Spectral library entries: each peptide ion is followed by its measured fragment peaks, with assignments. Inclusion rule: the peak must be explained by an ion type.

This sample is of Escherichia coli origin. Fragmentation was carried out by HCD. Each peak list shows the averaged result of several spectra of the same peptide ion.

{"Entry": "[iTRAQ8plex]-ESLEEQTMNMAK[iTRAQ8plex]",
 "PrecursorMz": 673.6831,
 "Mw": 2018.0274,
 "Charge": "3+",
 "mzs": [101.072, 102.056, 104.054, 305.211, 434.256, 451.318, 521.286, 522.357, 634.373, 653.403, 763.418, 767.444, 892.460, 1020.521, 1103.556],
 "intensities": [23, 42, 46, 41, 36, 100, 25, 51, 31, 14, 50, 18, 32, 17, 13],
 "ion": ["immonium Q", "immonium E", "immonium M", "tag ion", "b1", "y1", "b2", "y2", "b3", "y3", "b4", "y4", "b5", "b6", "b7-H2O"]}
Confidence in the match: secure

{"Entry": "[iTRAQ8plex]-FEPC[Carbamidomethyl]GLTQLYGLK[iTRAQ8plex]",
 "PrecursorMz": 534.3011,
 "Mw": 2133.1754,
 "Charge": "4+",
 "mzs": [101.072, 102.056, 136.077, 305.212, 315.115, 424.287, 428.198, 451.321, 452.278, 553.328, 564.405, 581.326, 621.425, 657.308, 784.492, 895.431],
 "intensities": [16, 28, 100, 28, 8, 9, 7, 54, 41, 7, 10, 41, 31, 7, 12, 12],
 "ion": ["immonium Q", "immonium E", "immonium Y", "tag ion", "int(PC[Carbamidomethyl]G)", "a1", "int(PC[Carbamidomethyl]GL)", "y1", "b1", "a2", "y2", "b2", "y3", "int(PC[Carbamidomethyl]GLTQ)", "y4", "b5"]}
Confidence in the match: secure

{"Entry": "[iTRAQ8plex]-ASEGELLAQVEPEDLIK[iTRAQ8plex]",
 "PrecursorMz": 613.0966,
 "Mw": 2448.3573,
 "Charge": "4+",
 "mzs": [101.072, 102.056, 185.130, 187.073, 199.109, 200.104, 200.141, 201.125, 209.093, 211.109, 227.104, 228.136, 229.120, 245.078, 282.705, 299.173, 305.211, 313.189, 342.132, 357.180, 376.249, 445.271, 451.319, 455.218, 463.283, 509.810, 564.404, 592.325, 649.348, 677.488, 750.397, 778.391, 792.516, 863.479, 891.476, 1004.562, 1018.614, 1075.598, 1203.657, 1431.772],
 "intensities": [11, 20, 4, 7, 14, 25, 6, 6, 6, 4, 15, 4, 7, 5, 5, 6, 8, 6, 55, 4, 20, 4, 100, 9, 7, 6, 30, 11, 11, 5, 7, 61, 5, 4, 50, 15, 11, 10, 7, 6],
 "ion": ["immonium Q", "immonium E", "int(LA)", "int(EG)", "int(EP-CO)", "int(AQ)", "int(QV-CO)", "int(VE-CO)", "int(EP-H2O)", "int(VE-H2O)", "int(EP)", "int(QV)", "int(VE)", "int(ED)", "y2++", "int(AQV)", "tag ion", "int(LAQ)", "int(PED)", "int(QVE)", "b1", "b2-H2O", "y1", "int(VEPE)", "b2", "y6++", "y2", "b3", "b4", "y3", "a5", "b5", "y4", "a6", "b6", "b7", "y6", "b8", "b9", "b11"]}
Confidence in the match: secure

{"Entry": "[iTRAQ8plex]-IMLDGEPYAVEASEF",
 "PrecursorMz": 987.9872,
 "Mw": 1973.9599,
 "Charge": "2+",
 "mzs": [102.056, 136.077, 166.088, 277.121, 300.158, 305.212, 332.164, 390.304, 417.181, 418.298, 549.340, 662.426, 777.453, 834.480, 935.524, 963.518, 1223.635, 1294.680],
 "intensities": [21, 16, 15, 22, 6, 19, 27, 6, 28, 44, 21, 14, 23, 10, 9, 100, 10, 20],
 "ion": ["immonium E", "immonium Y", "y1", "y2-H2O", "int(AVE)", "tag ion", "int(PYA)", "a1", "int(MLDG)", "b1", "b2", "b3", "b4", "b5", "a6", "b6", "b8", "b9"]}
Confidence in the match: secure